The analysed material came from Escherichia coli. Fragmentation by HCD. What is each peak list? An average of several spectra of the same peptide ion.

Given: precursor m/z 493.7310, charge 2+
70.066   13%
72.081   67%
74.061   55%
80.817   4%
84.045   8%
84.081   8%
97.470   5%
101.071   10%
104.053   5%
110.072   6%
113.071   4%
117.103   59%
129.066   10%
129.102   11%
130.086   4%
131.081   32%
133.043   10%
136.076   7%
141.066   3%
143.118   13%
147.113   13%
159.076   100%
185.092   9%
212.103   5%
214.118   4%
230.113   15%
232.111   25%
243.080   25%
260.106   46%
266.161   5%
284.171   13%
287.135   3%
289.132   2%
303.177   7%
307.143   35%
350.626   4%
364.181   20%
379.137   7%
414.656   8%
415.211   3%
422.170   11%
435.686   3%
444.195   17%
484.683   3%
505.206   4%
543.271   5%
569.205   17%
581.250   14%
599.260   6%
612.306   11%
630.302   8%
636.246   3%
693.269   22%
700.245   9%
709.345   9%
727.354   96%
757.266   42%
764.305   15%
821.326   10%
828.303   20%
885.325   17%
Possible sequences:
- VC(+57.02)PSGAMHK 0.99
Modifications: carbamidomethylation on C2; Calculated mass: 985.4474 Da
Fragment ions: 727.354: y7; 72.081: V immonium; 260.106: b2; 307.143: y6-NH3 2+; 232.111: a2; 364.181: y7 2+; 444.195: b4; 581.250: int. PSGAMH; 284.171: y2; 147.113: y1; 70.066: P immonium; 129.102: y1-H2O; 133.043: C(cam) immonium; 709.345: y7-H2O; 630.302: y6; 84.081: K-NH3 immonium; 110.072: H immonium; 104.053: M immonium; 266.161: y2-H2O; 543.271: y5; 130.086: y1-NH3; 435.686: y8-NH3 2+; 415.211: y3